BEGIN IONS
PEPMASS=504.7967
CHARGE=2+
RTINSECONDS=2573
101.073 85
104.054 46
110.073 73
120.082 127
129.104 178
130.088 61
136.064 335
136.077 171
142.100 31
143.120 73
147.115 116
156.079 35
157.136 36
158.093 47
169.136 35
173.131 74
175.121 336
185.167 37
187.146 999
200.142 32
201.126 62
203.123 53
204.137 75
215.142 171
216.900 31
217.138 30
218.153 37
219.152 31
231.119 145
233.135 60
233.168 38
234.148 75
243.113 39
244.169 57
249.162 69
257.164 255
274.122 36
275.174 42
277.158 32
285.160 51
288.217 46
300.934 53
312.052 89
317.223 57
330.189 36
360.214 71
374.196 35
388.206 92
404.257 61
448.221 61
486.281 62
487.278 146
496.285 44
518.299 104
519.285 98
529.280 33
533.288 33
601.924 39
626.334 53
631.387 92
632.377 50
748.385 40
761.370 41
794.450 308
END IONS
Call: TIYINGLSK [0.99]
Formula: C46H77N11O14 | Calculated mass: 1007.5651 Da | Matched intensity: 40% | Backbone bonds with an ion: 6 of 8 | Stretches of unproven order: T1-I2, G6-L7
Interpreted peaks: 129.104 y1-H2O | 130.088 y1-NH3 | 136.077 immonium Y | 147.115 y1 | 187.146 a2 | 215.142 b2 | 234.148 y2 | 285.160 internal ING | 404.257 y4 | 496.285 precursor-NH3++ | 518.299 y5 | 631.387 y6 | 794.450 y7

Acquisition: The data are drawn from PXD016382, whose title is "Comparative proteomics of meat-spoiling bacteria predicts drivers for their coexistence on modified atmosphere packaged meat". Conditions of this sample: material: bacterial cells; medium: meat simulation medium; time: exponential growth phase. Protease used: trypsin. Spectra from Q Exactive HF-X, fragmentation method HCD.